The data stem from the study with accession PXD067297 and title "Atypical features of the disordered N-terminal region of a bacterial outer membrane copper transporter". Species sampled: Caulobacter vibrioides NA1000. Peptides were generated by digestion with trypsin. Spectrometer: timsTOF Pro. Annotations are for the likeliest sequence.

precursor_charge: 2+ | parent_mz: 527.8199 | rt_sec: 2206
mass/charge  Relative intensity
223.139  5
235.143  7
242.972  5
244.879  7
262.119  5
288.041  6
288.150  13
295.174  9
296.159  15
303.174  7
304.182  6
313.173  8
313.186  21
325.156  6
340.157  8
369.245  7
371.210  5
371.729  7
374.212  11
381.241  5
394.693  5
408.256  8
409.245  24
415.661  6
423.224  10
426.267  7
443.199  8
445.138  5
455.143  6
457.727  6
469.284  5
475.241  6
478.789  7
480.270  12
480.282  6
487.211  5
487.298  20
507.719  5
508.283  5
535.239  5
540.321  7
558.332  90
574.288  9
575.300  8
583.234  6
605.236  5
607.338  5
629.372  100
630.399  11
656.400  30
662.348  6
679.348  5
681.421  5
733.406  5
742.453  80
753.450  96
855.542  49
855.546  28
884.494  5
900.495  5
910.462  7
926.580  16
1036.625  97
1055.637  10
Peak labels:
| m/z | ion |
|---|---|
| 303.17 | y2 +QR |
| 374.21 | y3 +A |
| 487.30 | y4 +L |
| 558.33 | y5 +A |
| 629.37 | y6 +A |
| 742.45 | y7 +L |
| 371.73 | y7^2+ |
| 855.54 | y8 +I |
| 926.58 | y9 +A |
| 313.19 | b3 +QAI |
| 426.27 | b4 +L |
| 681.42 | b7 +AAL |
| 469.28 | y4-H2O |
| 295.17 | b3-H2O |
| 296.16 | b3-NH3 |
| 408.26 | b4-H2O |
| 409.25 | b4-NH3 |
| 480.28 | b5-NH3 |
| 369.25 | internal-AILA |
Peptide call: QAILAALAQR - confident, 99%
Modified residues: none | Theoretical neutral mass: 1053.6295 Da | Share of listed intensity explained: 48% | Backbone bonds with an ion: 8 of 9 | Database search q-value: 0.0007 | Protein match: TetR-family transcriptional regulator (CCNA_00959, A0A0H3C519) | Position in protein: 61-70 | Order taken from the database: Q9-R10